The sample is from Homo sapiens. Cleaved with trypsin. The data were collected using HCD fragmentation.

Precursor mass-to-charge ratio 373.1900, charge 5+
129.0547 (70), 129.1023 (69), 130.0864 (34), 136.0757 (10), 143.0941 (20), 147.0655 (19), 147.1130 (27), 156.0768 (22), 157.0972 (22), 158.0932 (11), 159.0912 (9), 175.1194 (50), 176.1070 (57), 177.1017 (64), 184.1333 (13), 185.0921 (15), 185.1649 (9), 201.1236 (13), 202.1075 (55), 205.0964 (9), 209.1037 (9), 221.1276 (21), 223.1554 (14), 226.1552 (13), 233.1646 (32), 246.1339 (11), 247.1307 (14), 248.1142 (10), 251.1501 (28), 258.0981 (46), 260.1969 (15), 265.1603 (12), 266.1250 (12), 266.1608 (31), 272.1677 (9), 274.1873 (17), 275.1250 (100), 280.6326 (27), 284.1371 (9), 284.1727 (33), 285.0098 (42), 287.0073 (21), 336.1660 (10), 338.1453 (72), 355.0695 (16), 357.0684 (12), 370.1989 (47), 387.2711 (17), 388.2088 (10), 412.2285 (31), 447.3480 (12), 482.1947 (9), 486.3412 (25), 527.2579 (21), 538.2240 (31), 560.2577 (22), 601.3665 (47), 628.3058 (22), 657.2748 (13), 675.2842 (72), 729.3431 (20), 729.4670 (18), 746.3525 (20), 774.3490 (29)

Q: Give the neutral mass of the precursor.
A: Result 1860.914 Da; calc: (m/z − 1.00728) × 5.

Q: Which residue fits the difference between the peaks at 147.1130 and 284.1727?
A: The gap equals 137.0597 and corresponds to histidine (H), which has a residue mass of 137.0589.

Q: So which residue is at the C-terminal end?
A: K (lysine).

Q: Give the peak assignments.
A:
147.1130 y1 +K
284.1727 y2 +H
412.2285 y4 +GA
527.2579 y5 +D
628.3058 y6 +T
275.1250 b2 +HH
388.2088 b3 +L
560.2577 b5 +GD
280.6326 b5++
675.2842 b6 +D
338.1453 b6++
774.3490 b7 +V
129.1023 y1-H2O
130.0864 y1-NH3
266.1608 y2-H2O
370.1989 b3-H2O
657.2748 b6-H2O
247.1307 a2
746.3525 a7
266.1250 internal-GAH

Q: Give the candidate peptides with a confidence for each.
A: HHLGDDVVLFTTDGAHK (0.99)

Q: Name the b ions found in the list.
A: b2, b3, b5, b6 and b7.